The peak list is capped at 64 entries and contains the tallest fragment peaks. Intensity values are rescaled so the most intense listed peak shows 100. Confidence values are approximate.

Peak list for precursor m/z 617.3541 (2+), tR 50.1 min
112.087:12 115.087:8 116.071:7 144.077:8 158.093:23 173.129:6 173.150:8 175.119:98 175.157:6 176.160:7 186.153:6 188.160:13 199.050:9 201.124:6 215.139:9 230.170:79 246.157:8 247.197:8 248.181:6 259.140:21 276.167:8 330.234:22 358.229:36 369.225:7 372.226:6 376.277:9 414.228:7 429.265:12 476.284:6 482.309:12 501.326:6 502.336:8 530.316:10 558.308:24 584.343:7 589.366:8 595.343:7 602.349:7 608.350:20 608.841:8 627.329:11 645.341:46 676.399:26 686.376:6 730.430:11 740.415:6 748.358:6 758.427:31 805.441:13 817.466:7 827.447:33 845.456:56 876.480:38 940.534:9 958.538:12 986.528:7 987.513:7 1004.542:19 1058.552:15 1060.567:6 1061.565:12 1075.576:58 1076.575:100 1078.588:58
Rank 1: [TMT6plex]-QAESLSLTR
Posterior probability: 99%
Modifications: a TMT 6/10/11-plex tag on the N-terminus | Chemical formula: C49[13C]4H93N14[15N]O18 | Calculated monoisotopic mass: 1232.6928 Da | Matched intensity: 61% | Source protein: Pericentriolar material 1 protein (PCM1, Q15154) | Residues: 367-375 | Organism: Homo sapiens | Neutral mass: 1232.694 Da
Assigned peaks: {"immonium R-NH3": 112.09, "y1-NH3": 158.09, "int SL-CO": 173.13, "y1": 175.12, "int SL": 201.12, "int LT": 215.14, "intact tag": 230.17, "y2-NH3": 259.14, "y2": 276.17, "a1": 330.23, "b1": 358.23, "y3-NH3": 372.23, "b2": 429.27, "y4": 476.28, "a3": 530.32, "b3": 558.31, "y5": 589.37, "precursor-H2O++": 608.35, "precursor-NH3++": 608.84, "b4-H2O": 627.33, "b4": 645.34, "y6": 676.40, "a5": 730.43, "b5-H2O": 740.42, "b5": 758.43, "y7": 805.44, "a6": 817.47, "b6-H2O": 827.45, "b6": 845.46, "y8": 876.48, "b7-H2O": 940.53, "b7": 958.54}

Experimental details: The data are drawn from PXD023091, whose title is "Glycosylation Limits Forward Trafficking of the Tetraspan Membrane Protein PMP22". The sample was obtained from Homo sapiens. Sample conditions: strain: HEK293; material: cell lysate; treatment: anti-myc co-immunoprecipitation (PMP22 bait); extract: anti-myc immunoprecipitate; method: TMT 6-plex, MudPIT LC-MS/MS. For digestion, trypsin was used. Note that fragmentation was by HCD.